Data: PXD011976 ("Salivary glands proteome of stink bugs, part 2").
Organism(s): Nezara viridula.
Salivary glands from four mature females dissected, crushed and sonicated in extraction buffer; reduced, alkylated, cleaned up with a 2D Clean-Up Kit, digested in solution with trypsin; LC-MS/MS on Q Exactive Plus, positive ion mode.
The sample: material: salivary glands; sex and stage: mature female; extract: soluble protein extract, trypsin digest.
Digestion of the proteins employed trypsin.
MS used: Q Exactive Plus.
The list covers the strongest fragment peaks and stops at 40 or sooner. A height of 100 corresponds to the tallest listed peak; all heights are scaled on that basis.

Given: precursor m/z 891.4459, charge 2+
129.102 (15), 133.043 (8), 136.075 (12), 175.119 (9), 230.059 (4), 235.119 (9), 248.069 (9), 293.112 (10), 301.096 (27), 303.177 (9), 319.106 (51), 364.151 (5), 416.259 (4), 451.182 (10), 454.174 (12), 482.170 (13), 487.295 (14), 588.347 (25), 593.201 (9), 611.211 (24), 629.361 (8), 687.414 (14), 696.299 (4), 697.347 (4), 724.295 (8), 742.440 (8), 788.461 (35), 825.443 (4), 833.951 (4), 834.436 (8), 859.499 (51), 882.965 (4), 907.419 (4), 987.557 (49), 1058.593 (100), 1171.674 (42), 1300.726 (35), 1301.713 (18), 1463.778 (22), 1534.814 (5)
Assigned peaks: a1 = 133.043 | immonium Y = 136.075 | y1 = 175.119 | b2-H2O = 230.059 | b2 = 248.069 | YE internal = 293.112 | b3-H2O = 301.096 | y2 = 303.177 | b3 = 319.106 | AYE internal = 364.151 | y3 = 416.259 | SAYE internal = 451.182 | a4 = 454.174 | b4 = 482.170 | y4 = 487.295 | y5 = 588.347 | b5-H2O = 593.201 | b5 = 611.211 | y6 = 687.414 | a6 = 696.299 | b6 = 724.295 | y7 = 788.461 | y8 = 859.499 | y9 = 987.557 | y10 = 1058.593 | y11 = 1171.674 | y12 = 1300.726 | y13 = 1463.778 | y14 = 1534.814
Best candidate: C[+57.0215]SAYEIAQATVTALQR - 99%
Modified residues: carbamidomethylation on C1 | Chemical formula: C75H124N22O26S | Theoretical neutral mass: 1780.8778 Da | Precursor mass error: -0.3 ppm | Bonds covered: 14 of 15 | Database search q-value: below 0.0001 | Source protein: Fructose-bisphosphate aldolase (NEZAVI_LOCUS7784, A0A9P0H9V5) | Taxon: Nezara viridula